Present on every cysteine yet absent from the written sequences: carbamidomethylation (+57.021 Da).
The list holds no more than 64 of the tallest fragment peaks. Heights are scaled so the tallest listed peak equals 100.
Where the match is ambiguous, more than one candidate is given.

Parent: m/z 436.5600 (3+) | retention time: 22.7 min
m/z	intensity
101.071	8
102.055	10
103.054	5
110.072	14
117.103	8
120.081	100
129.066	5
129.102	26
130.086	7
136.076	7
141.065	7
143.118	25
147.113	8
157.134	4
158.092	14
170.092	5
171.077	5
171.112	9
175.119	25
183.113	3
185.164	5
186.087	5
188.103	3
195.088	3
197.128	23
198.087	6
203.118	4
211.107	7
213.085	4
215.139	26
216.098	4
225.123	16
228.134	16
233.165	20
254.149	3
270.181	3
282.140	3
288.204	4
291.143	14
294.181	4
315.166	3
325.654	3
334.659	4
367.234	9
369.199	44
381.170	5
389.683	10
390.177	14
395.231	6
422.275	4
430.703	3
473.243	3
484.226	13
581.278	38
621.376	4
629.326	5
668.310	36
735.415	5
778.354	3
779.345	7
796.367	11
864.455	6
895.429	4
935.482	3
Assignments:
ion	m/z
y1	175.119
y3	369.199
y4	484.226
y5	581.278
y5^2+	291.143
y6	668.310
y6^2+	334.659
y7	796.367
y8	895.429
y1-17	158.092
y6-18^2+	325.654
y7-18	778.354
y7-17	779.345
y7-18^2+	389.683
y7-17^2+	390.177
b2-18	225.123
b4-18	395.231
a1	102.055
a2	215.139
internal-LG-28	143.118
internal-LG	171.112
internal-QS-28	188.103
internal-GH	195.088
internal-QS-18	198.087
internal-PD	213.085
internal-QS	216.098
internal-VQ	228.134
internal-GLV	270.181
internal-VQS	315.166
immonium Q	101.071
immonium H	110.072
Likeliest peptide: ELGLVQSPDGHR
Match probability: 0.99
Share of listed intensity explained: 56% | Bonds covered: 7 of 11 | Species: Homo sapiens

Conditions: Sampled organism(s): Homo sapiens. The sample: material: peripheral blood mononuclear cells; treatment: inflammatory stimulation plus dexamethasone; extract: cytoplasmic proteins. Fragmentation used: HCD.